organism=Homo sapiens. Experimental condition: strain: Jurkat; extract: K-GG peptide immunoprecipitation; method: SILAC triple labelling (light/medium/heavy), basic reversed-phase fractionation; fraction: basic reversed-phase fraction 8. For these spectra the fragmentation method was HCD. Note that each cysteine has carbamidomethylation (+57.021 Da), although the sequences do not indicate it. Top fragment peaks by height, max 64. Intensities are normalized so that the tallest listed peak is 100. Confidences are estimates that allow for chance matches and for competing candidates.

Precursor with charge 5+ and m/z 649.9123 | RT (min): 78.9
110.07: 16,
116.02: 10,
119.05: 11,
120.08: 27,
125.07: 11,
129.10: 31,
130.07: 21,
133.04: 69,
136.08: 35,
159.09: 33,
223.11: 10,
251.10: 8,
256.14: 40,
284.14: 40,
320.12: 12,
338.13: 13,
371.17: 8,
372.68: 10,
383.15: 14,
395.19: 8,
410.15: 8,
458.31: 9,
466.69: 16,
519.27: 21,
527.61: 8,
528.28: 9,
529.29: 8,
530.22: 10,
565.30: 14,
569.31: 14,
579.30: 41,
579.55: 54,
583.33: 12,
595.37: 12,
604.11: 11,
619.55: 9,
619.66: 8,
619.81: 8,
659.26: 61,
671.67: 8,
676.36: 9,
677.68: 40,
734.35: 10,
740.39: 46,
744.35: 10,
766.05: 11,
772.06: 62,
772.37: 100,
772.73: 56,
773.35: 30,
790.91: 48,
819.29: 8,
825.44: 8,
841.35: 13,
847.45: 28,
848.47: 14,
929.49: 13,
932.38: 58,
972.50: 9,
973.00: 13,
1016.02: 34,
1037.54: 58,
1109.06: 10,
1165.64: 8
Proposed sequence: NMHFEICPWSSYLTGAWKPDTEHAVIR
Assignment confidence: 0.99
Runners-up: none in contention
Modifications: only the fixed ones; Precursor mass error: +0.9 ppm; Matched intensity: 64%; Bond coverage: 16 of 26; Protein: Adenosine deaminase (ADA, P00813); Order taken from the database: N1-H3, I6-C7, G15-A16, P19-E22, A24-R27
Peaks accounted for:
110.07: 16 (imm H),
116.02: 10 (n/a),
119.05: 11 (n/a),
120.08: 27 (imm F),
125.07: 11 (n/a),
129.10: 31 (n/a),
130.07: 21 (n/a),
133.04: 69 (imm C(cam)),
136.08: 35 (imm Y),
159.09: 33 (imm W),
223.11: 10 (internal-SY-CO),
251.10: 8 (internal-SY),
256.14: 40 (internal-PW-CO),
284.14: 40 (internal-PW),
320.12: 12 (internal-SSY-H2O),
338.13: 13 (internal-SSY),
371.17: 8 (internal-PWS),
372.68: 10 (n/a),
383.15: 14 (b3),
395.19: 8 (n/a),
410.15: 8 (n/a),
458.31: 9 (y4),
466.69: 16 (b7++),
519.27: 21 (y9++),
527.61: 8 (y14+++),
528.28: 9 (n/a),
529.29: 8 (n/a),
530.22: 10 (b4),
565.30: 14 (y15+++),
569.31: 14 (n/a),
579.30: 41 (n/a),
579.55: 54 (n/a),
583.33: 12 (y10++),
595.37: 12 (y5),
604.11: 11 (n/a),
619.55: 9 (n/a),
619.66: 8 (y16+++),
619.81: 8 (n/a),
659.26: 61 (b5),
671.67: 8 (n/a),
676.36: 9 (y11++),
677.68: 40 (y18+++),
734.35: 10 (internal-PWSSYL),
740.39: 46 (y13++),
744.35: 10 (n/a),
766.05: 11 (n/a),
772.06: 62 (y20+++),
772.37: 100 (n/a),
772.73: 56 (n/a),
773.35: 30 (n/a),
790.91: 48 (y14++),
819.29: 8 (n/a),
825.44: 8 (n/a),
841.35: 13 (n/a),
847.45: 28 (y15++),
848.47: 14 (n/a),
929.49: 13 (n/a),
932.38: 58 (b7),
972.50: 9 (y17++),
973.00: 13 (y17++ 13C),
1016.02: 34 (y18++),
1037.54: 58 (y9),
1109.06: 10 (y19++),
1165.64: 8 (y10)